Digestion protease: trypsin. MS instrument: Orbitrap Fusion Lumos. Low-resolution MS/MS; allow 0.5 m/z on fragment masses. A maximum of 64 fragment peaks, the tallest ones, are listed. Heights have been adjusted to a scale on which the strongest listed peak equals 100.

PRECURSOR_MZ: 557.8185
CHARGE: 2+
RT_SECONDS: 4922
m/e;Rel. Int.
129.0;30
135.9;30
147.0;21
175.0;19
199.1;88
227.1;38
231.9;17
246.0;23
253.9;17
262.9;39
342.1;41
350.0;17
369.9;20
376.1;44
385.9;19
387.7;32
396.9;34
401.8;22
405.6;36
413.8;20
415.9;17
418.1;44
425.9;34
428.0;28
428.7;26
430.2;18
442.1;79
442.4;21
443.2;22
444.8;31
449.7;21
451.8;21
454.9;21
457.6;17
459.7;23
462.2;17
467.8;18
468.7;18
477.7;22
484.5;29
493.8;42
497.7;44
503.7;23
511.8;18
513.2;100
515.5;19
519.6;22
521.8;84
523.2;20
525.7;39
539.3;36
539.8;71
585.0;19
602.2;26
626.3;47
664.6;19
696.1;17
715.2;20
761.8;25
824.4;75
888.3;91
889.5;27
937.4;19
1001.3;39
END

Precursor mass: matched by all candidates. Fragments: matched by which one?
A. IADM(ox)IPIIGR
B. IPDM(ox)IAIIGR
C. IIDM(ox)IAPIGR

Result: C, IIDM(ox)IAPIGR. Tally of matched b and y ions: 3 for A, 3 for B and 12 for C.

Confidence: 99%
Fragment annotation:
- y(5), 513.2
- y(8), 888.3
- a(2), 199.1
- y(4), 442.1
- y(6), 626.3
- b(3), 342.1
- y(9), 1001.3
- b(2), 227.1
- y(8)++, 444.8
- y(8) isotope, 889.5
- b(5), 602.2
- y(1), 175.0
- y(2), 231.9